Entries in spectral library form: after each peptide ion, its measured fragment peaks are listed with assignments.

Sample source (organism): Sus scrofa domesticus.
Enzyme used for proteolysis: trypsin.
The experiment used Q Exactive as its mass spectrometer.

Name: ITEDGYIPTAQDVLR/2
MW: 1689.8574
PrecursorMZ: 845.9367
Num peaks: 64
101.071 2 Imm-Q
102.055 3 Imm-E
110.071 3
120.081 8
129.102 17
130.087 2
136.076 18 Imm-Y
138.055 2
141.102 2
147.113 2
159.077 2
159.092 2
163.454 2
169.096 2
169.133 3
173.129 2
175.119 12 y1
187.144 8 a2
197.128 13 b2-H2O
203.150 2
204.087 2
213.160 3 internal VL
215.139 5 b2
227.103 7
268.166 2
288.202 2 y2
302.099 2 internal EDG
326.171 8 b3-H2O
336.121 9 internal DGY
340.188 4
346.123 2 internal TED
387.271 6 y3
398.204 2 internal PTAQ
419.155 5
437.165 2
447.151 2
465.156 2
469.233 3
502.297 2 y4
513.229 2 internal PTAQD
538.211 3
548.196 7
550.253 2
566.209 2
633.290 2
651.294 6
653.835 2
661.281 6 b6-H2O
881.475 2 y8-H2O
882.466 3 y8-NH3
899.494 100 y8
968.477 2
969.465 2
1012.580 20 y9
1013.559 5
1050.469 2
1051.481 6
1175.627 4 y10
1232.676 8 y11
1233.639 3
1347.656 8
1348.679 2
1403.671 2 b13
1476.703 2
Conf.: almost certain

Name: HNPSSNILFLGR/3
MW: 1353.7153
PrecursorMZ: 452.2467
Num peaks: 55
101.071 5
102.055 15
110.072 43 Imm-H
112.087 7 Imm-R-NH3
115.087 7
120.081 100 Imm-F
129.102 65
130.086 7
135.657 4
136.075 29
141.102 5
143.118 13
147.113 13
148.567 3
155.117 5
158.093 13 y1-NH3
163.460 9
173.128 16
175.119 41 y1
183.113 5
185.092 4 internal PS
185.163 6
197.129 6
199.180 8
201.123 23
207.088 4
210.023 4
211.143 7
215.114 5 y2-NH3
224.116 4 a2
228.212 4
232.140 17 y2
233.164 23 internal LF-CO
235.083 6 b2-NH3
252.109 48 b2
261.160 19 internal LF
308.743 4
328.197 7 y3-NH3
335.159 5
345.224 28 y3
360.195 5
436.194 5 b4
474.283 3 y4-H2O
475.263 5 y4-NH3
492.292 83 y4
505.218 5 b5-H2O
567.432 5
605.376 68 y5
619.257 18 b6-H2O
620.247 7 b6-NH3
637.267 44 b6
659.345 4
722.355 6
750.343 25
1102.620 4
Conf.: almost certain